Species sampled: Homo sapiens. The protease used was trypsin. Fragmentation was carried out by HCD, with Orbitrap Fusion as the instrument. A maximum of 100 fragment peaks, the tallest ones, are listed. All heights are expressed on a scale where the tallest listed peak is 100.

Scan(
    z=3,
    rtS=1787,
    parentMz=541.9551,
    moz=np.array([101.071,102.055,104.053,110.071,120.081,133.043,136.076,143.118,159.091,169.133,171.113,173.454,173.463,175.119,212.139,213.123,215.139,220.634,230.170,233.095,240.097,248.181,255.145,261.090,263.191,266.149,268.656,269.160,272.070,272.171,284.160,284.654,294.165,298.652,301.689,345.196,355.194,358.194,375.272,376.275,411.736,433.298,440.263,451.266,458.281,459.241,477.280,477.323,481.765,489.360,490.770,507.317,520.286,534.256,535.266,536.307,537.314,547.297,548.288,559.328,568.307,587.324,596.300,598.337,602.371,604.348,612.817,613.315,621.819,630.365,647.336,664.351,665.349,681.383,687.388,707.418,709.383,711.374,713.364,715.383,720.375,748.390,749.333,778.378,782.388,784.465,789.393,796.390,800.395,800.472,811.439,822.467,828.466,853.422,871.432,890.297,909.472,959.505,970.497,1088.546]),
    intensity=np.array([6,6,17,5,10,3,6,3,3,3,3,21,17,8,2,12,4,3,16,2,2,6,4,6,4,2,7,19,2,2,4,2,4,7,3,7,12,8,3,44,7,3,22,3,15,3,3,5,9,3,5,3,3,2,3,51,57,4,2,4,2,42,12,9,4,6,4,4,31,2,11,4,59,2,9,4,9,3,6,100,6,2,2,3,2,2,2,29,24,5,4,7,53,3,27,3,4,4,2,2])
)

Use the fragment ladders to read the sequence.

Taking the precursor at m/z 541.9551 with its charge of 3+, we get a neutral mass of 1622.843 Da.

y series read C-terminus first; origin at water plus a proton (19.018):
y1 376.275: +357.257 = K(+229.16)
y2 536.307: +160.032 = C(+57.02)
y3 665.349: +129.042 = E
y4 796.390: +131.041 = M
y5 909.472: +113.082 = L/I
Subtract the last y ion from the whole peptide (MH+): 714.38 = a stretch of undetermined residues

b ladder as read from the N-terminus, with a proton (1.007) as the base:
b1 345.196: +344.189 = D with the terminal +229.16
b2 458.281: +113.085 = L/I
b3 587.324: +129.043 = E
b4 715.383: +128.059 = Q
b5 828.466: +113.083 = L/I
b6 959.505: +131.039 = M
b7 1088.546: +129.041 = E
End of the b ladder to MH+ - H2O: 517.29 = possibly C(+57.02) + K(+229.16)

The match is (+229.16)-DLEQLMEC(+57.02)K(+229.16) (calculated mass 1622.841 Da). The steps do not tell L from I, so the letters chosen there are not shown by the ladders.

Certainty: 0.99
Ions assigned: immonium Q at 101.071; immonium E at 102.055; immonium M at 104.053; immonium C(cam) at 133.043; tag ion at 230.170; int ME-CO at 233.095; int ME at 261.090; y2^2 at 268.656; b1 at 345.196; y1 at 376.275; b2 at 458.281; y2 at 536.307; a3 at 559.328; b3 at 587.324; y3-H2O at 647.336; y3 at 665.349; a4 at 687.388; b4 at 715.383; y4-H2O at 778.378; y4 at 796.390; a5 at 800.472; b5-NH3 at 811.439; b5 at 828.466; y5 at 909.472; b6 at 959.505; b7 at 1088.546
Apparently also in the isolation window: (+229.16)-DNHLLGTFDLTGIPPAPR (4+, m/z 541.55): y1 at 175.119; y2 at 272.171; y4 at 440.263; b2 at 459.241; y5 at 537.314; b3 at 596.300; y7 at 707.418; b4 at 709.383; b5 at 822.467